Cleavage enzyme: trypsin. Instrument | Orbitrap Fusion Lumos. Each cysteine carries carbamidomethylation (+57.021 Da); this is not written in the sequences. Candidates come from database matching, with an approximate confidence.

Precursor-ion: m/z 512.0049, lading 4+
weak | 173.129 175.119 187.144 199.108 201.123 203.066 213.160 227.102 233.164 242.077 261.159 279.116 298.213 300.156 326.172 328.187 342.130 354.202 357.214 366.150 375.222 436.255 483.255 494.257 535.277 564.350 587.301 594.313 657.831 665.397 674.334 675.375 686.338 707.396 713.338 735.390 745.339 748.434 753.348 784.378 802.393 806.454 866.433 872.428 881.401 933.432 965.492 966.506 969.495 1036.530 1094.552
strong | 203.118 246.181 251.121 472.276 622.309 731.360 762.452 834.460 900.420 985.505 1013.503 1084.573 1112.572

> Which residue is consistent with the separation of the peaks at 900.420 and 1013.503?
Peak-to-peak difference 113.083; matches leucine or isoleucine (L/I), residue mass 113.084.

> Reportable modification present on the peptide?
No modification to report.

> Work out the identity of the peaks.
y2 (246.18) | y3 (375.22) | y4 (472.28) | y5 (587.30) | y6 (674.33) | y7 (731.36) | y8 (802.39) | y9 (933.43) | b2 (279.12) | b3 (366.15) | b7 (900.42) | b8 (1013.50) | b9 (1112.57) | b10²⁺ (622.31) | b11²⁺ (657.83) | b12²⁺ (686.34) | y3-H2O (357.21) | y8-H2O (784.38) | b9-H2O (1094.55) | a2 (251.12) | a7 (872.43) | a8 (985.51) | a9 (1084.57) | internal SL-CO (173.13) | internal PE-CO (199.11) | internal SL (201.12) | internal SD (203.07) | internal IV (213.16) | internal PE (227.10) | internal LF-CO (233.16) | internal LF (261.16) | internal PEV (326.17) | internal DPE (342.13) | internal LFHH (535.28)

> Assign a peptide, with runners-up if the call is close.
FMSLFHHIVMAGSDPEVK (almost certain)